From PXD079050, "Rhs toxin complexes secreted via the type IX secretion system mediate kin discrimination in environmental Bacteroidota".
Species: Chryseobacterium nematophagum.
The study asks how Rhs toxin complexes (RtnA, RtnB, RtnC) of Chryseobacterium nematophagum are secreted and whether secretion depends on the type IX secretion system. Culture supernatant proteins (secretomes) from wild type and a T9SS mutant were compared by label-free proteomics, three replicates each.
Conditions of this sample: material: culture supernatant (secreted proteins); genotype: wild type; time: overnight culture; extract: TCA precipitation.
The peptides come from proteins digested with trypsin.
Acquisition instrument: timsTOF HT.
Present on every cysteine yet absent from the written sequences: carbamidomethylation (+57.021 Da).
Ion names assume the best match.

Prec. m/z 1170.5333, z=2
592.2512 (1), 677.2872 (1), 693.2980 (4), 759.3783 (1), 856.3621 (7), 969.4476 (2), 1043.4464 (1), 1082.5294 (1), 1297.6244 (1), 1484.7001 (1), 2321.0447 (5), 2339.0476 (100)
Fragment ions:
| m/z | ion |
|---|---|
| 592.25 | y5+ |
| 677.29 | b8-H2O+ |
| 693.30 | y6+ |
| 856.36 | y7+ |
| 969.45 | y8+ |
| 1043.45 | b11+ |
| 1082.53 | y9+ |
| 1297.62 | y12+ |
| 1484.70 | b16+ |
Sequence: TGSFGSSASNFGSALIYTCGNNK (confidence 90%)
Chemical formula: C99H150N28O36S
Precursor error: +1.4 ppm
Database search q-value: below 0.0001